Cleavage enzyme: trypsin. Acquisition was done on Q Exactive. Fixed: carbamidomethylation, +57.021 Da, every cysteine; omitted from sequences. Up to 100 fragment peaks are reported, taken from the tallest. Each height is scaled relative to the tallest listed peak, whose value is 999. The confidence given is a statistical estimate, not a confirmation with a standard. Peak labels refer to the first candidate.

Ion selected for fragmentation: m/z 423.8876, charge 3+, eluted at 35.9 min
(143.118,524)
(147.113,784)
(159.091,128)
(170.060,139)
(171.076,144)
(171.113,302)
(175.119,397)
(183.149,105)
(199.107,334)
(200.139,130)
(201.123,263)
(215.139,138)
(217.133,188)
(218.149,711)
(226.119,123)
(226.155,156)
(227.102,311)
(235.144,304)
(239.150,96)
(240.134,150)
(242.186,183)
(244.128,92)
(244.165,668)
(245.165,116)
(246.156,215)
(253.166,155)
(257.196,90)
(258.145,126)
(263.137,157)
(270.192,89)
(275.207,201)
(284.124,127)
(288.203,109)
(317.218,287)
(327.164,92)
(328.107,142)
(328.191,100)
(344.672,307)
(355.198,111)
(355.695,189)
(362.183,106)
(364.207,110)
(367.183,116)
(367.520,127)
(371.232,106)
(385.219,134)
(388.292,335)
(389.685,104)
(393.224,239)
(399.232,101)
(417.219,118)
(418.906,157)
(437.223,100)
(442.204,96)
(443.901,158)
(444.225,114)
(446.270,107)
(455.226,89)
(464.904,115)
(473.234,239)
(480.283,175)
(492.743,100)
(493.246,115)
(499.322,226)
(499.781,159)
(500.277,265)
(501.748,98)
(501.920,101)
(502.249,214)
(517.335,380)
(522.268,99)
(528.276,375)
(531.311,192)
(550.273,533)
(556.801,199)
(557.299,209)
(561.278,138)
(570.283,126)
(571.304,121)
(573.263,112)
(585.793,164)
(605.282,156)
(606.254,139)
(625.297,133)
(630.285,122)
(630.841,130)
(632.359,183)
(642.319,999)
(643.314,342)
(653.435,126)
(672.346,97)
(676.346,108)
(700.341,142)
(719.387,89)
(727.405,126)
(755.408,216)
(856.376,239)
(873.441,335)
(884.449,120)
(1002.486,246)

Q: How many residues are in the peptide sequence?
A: A total of 11 residues.

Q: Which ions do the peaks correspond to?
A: 143.118 -> a2; 147.113 -> y1; 159.091 -> imm. W; 171.113 -> b2; 226.155 -> y2-18; 244.165 -> y2; 284.124 -> int PEG; 355.198 -> y3-18; 367.183 -> y9^3; 367.520 -> y9^3+i; 437.223 -> y7^2; 444.225 -> int WKE; 492.743 -> y8-18^2; 493.246 -> y8-18^2+i; 501.748 -> y8^2; 502.249 -> y4; 550.273 -> y9^2; 573.263 -> int WKEE; 585.793 -> y10^2; 873.441 -> y7; 1002.486 -> y8

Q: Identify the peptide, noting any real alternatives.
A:
- VAPEGWKEEPK, probability 0.99